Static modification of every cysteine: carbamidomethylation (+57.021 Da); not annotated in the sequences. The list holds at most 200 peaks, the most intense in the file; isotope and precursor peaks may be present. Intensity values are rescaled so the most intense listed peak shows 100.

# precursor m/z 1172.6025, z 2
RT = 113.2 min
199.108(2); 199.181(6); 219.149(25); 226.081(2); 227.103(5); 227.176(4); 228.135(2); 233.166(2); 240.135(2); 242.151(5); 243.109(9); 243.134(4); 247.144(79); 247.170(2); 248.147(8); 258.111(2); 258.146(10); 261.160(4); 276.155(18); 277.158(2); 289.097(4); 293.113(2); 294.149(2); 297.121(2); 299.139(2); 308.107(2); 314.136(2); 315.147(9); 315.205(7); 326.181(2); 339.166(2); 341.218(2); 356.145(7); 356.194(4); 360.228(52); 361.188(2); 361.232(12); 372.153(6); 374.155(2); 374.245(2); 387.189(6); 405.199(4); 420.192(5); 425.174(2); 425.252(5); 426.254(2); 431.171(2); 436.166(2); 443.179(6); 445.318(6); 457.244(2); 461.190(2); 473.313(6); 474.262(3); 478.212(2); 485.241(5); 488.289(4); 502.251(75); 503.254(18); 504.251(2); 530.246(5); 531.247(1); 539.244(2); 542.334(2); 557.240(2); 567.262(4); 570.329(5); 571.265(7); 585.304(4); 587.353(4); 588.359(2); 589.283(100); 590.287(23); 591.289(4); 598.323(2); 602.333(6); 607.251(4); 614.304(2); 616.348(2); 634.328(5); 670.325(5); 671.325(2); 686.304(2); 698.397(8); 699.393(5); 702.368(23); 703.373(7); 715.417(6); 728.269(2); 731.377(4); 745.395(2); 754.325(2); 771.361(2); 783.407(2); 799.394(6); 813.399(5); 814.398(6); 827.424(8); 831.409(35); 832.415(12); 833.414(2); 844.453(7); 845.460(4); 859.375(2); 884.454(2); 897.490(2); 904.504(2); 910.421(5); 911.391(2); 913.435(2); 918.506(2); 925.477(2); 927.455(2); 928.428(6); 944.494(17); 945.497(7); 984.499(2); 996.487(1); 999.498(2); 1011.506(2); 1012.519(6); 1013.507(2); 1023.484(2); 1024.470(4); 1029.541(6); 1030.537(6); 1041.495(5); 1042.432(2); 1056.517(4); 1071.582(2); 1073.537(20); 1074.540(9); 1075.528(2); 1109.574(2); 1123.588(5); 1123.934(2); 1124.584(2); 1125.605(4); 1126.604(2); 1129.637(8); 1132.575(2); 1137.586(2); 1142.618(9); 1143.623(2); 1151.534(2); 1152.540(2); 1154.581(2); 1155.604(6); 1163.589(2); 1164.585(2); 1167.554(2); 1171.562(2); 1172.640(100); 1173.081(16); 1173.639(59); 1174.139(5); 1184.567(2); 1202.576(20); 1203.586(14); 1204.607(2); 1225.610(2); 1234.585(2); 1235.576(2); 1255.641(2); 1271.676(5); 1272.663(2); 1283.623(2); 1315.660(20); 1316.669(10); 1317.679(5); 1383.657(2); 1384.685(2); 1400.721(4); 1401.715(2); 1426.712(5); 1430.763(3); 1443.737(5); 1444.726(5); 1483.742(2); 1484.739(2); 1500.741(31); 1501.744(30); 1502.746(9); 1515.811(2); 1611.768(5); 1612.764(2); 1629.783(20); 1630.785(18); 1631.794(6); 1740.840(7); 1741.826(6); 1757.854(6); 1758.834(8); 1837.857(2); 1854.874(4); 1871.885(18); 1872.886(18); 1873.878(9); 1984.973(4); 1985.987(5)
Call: VFIINQEGQLEEIEISPEEK (0.99)
Mods: none | Error: +2.5 ppm | Explained intensity: 68% | Cleavages seen: 17 of 19 | From protein: Calponin-homology (CH) domain-containing protein (NEMVEDRAFT_v1g211305, A7SF38) | Measured neutral mass: 2343.190 Da
Annotated peaks: y2 = 276.16 | y3 = 405.20 | y4 = 502.25 | y5 = 589.28 | y6 = 702.37 | y7 = 831.41 | y8 = 944.49 | y9 = 1073.54 | y10 = 1202.58 | y11 = 1315.66 | y12 = 1443.74 | y13 = 1500.74 | y14 = 1629.78 | y15 = 1757.85 | y16 = 1871.89 | y17 = 1984.97 | b2 = 247.14 | b3 = 360.23 | b4 = 473.31 | b5 = 587.35 | b6 = 715.42 | b7 = 844.45 | b9 = 1029.54 | b10 = 1142.62 | b11 = 1271.68 | b12 = 1400.72 | y2-H2O = 258.15 | y3-H2O = 387.19 | y5-H2O = 571.27 | y7-H2O = 813.40 | y9-NH3 = 1056.52 | y10-H2O = 1184.57 | y12-NH3 = 1426.71 | y14-H2O = 1611.77 | y16-NH3 = 1854.87 | b5-NH3 = 570.33 | b7-NH3 = 827.42 | b8-NH3 = 884.45 | b9-NH3 = 1012.52 | b10-NH3 = 1125.61 | a2 = 219.15 | a4 = 445.32 | precursor-H2O(2+) = 1163.59 | int. PE-CO = 199.11 | int. II-CO = 199.18 | int. PE = 227.10 | int. II = 227.18 | int. IN = 228.14 | int. FI-CO = 233.17 | int. QL = 242.15 | int. NQ = 243.11 | int. LE = 243.13 | int. QE = 258.11 | int. FI = 261.16 | int. SPE = 314.14 | int. IIN = 341.22 | int. PEE = 356.15 | int. INQ = 356.19 | int. NQE = 372.15 | int. FII = 374.25 | int. SPEE = 443.18 | int. FIIN = 488.29 | b2 13C = 248.15 | y2 13C = 277.16 | b3 13C = 361.23 | y4 13C = 503.25 | b5 13C = 588.36 | y5 13C = 590.29 | y5 13C2 = 591.29 | y6 13C = 703.37 | y7 13C = 832.42 | y7 13C2 = 833.41 | b7 13C = 845.46 | y8 13C = 945.50 | b9 13C = 1030.54 | y9 13C = 1074.54 | b10-NH3 13C = 1126.60 | b10 13C = 1143.62 | y10 13C = 1203.59 | y11 13C = 1316.67 | y11 13C2 = 1317.68 | b12 13C = 1401.72 | y13 13C = 1501.74 | y13 13C2 = 1502.75 | y14-H2O 13C = 1612.76 | y14 13C = 1630.79 | y14 13C2 = 1631.79 | y16 13C = 1872.89 | y16 13C2 = 1873.88 | y17 13C = 1985.99

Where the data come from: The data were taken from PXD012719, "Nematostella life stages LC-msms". The sample under study is from Nematostella vectensis. The digest was prepared with trypsin. Instrument = Q Exactive; fragmentation = HCD.